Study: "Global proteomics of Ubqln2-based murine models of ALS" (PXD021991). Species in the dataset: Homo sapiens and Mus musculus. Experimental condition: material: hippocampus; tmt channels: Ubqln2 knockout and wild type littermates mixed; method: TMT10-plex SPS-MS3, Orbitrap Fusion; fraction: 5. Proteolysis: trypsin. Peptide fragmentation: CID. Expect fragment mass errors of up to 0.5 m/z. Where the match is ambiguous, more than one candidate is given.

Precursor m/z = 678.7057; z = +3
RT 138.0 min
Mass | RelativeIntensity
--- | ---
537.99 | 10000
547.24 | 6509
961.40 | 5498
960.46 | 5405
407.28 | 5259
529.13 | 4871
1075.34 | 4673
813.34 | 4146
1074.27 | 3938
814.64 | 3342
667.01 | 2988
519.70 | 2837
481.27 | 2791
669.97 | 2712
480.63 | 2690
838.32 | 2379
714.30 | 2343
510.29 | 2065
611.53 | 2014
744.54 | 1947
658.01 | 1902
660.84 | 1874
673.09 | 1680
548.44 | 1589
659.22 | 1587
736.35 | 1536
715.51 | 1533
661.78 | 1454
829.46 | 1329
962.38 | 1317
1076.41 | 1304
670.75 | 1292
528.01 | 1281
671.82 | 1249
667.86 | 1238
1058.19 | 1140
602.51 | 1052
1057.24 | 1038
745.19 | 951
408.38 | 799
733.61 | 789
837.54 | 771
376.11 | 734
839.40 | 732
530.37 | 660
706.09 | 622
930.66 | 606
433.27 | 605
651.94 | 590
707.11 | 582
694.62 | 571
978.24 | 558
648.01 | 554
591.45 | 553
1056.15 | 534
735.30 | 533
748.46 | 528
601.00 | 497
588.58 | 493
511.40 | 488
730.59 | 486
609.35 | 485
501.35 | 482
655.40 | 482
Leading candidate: [+229.1629]-ISAVNVFPSNTQPFQR
Reliability: 90%
Mods: a TMT 6/10/11-plex tag on the N-terminus; Elemental formula: C89[13C]4H145N24[15N]O26; Precursor error: +2.7 ppm; Share of listed intensity explained: 38%; Bonds covered: 5 of 15
Assigned peaks:
407.28,b6²⁺
501.35,b3
529.13,y4-H2O or b8²⁺
537.99,y9²⁺
547.24,y4
611.53,y10²⁺
660.84,y11²⁺
714.30,b5
735.30,b12-H2O²⁺
744.54,b12²⁺
813.34,b6
960.46,b7